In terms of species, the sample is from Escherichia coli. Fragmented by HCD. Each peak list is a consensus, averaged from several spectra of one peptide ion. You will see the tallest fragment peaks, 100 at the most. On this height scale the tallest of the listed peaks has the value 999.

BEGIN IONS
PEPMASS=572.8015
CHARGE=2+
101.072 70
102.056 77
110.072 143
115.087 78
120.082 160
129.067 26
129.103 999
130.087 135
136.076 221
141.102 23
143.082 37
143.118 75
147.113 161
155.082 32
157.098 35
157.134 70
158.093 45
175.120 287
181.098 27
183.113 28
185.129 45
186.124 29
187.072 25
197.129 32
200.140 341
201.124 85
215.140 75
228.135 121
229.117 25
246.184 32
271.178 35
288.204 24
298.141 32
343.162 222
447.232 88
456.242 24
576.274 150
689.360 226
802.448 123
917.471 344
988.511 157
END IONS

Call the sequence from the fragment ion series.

From precursor m/z 572.8015 and charge 2+, the neutral mass comes to 1143.588 Da.

We read the y series from the C-terminus, starting from water plus a proton (19.018):
y1 175.120: +156.102 = R
y ion 447.232: +272.112 = a gap that this step does not resolve
y ion 576.274: +129.042 = E
y ion 689.360: +113.086 = L/I
y ion 802.448: +113.088 = L/I
y ion 917.471: +115.023 = D
y ion 988.511: +71.040 = A
Mass difference, last y ion to MH+: 156.08 = perhaps R, or G + V (order unknown)

The b-ion series, read from the N-terminus, with a start of 1.007 (one proton):
b ion 157.098: +156.091 = perhaps R, or G + V (order unknown)
b ion 228.135: +71.037 = A
b ion 343.162: +115.027 = D
b ion 456.242: +113.080 = L/I

What the steps support is <gap 156.091>ADLLE<gap 272.112>R; they leave the rest open. Read L as L or I.

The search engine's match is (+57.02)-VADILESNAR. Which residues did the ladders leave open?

156.091 Da is (+57.02)-V, whose residues add up to 156.090.
272.112 Da is SNA, whose residues add up to 272.112.
The whole peptide comes to 1143.588 Da, against 1143.588 measured.

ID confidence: 99%
Peak annotations:
- imm. E, 102.06
- a1, 129.10
- b1, 157.10
- y1-NH3, 158.09
- y1, 175.12
- int(AD), 187.07
- a2, 200.14
- int(DI-CO), 201.12
- b2, 228.14
- int(DI), 229.12
- b3, 343.16
- y4, 447.23
- b4, 456.24
- y5, 576.27
- y6, 689.36
- y7, 802.45
- y8, 917.47
- y9, 988.51